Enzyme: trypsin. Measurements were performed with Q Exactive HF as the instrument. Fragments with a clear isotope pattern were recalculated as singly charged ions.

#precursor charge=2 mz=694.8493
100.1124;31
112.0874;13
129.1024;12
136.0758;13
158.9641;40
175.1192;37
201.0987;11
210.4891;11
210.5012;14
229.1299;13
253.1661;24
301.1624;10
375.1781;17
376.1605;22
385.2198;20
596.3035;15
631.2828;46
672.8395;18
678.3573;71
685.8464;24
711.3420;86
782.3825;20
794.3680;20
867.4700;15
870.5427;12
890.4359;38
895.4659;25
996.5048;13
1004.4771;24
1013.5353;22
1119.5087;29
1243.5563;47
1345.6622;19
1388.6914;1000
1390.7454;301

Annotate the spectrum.
112.0874: immonium R-17, 175.1192: y1, 253.1661: b2-17, 375.1781: y2-18, 376.1605: y2-17, 385.2198: b3, 678.3573: y5, 685.8464: prec-18(2+), 711.3420: b6, 782.3825: b7, 867.4700: a8, 890.4359: y7, 895.4659: b8, 996.5048: b9, 1004.4771: y8, 1119.5087: y9, 1388.6914: prec

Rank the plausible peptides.
IRDNPDAITW[Dioxidation]R, 0.90